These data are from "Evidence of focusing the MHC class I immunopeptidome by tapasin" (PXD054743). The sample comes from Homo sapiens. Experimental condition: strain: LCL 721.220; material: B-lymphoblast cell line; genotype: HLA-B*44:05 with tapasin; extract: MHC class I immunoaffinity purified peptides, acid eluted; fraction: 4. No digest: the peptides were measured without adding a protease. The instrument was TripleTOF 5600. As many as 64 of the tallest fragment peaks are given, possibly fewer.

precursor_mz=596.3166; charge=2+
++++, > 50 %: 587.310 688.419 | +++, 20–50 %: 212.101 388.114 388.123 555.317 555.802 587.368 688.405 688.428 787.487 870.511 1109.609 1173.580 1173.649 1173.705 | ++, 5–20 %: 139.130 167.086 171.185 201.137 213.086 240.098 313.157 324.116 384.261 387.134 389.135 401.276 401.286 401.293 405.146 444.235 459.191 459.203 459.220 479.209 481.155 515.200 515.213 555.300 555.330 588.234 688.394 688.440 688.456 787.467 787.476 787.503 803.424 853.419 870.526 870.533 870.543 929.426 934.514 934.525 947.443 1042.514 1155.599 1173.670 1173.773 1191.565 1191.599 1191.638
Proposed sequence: QEM(ox)VTWRLL
Confidence: confident
Modified residues: oxidation on M3
Bond coverage: 6 of 8
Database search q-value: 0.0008
Protein: Nuclear pore complex protein Nup107 (NUP107, P57740)
Peak annotations: [(240.098, "b(2)-H2O"), (384.261, "y(3)-NH3"), (387.134, "b(3)-H2O"), (388.114, "b(3)-NH3"), (401.286, "y(3)"), (405.146, "b(3)"), (444.235, "int(TWR)"), (587.310, "p-H2O^2+"), (587.368, "y(4)"), (588.234, "b(5)-NH3"), (688.419, "y(5)"), (787.487, "y(6)"), (870.526, "y(7)-CH4SO"), (929.426, "b(7)-H2O"), (934.514, "y(7)"), (947.443, "b(7)"), (1042.514, "b(8)-H2O")]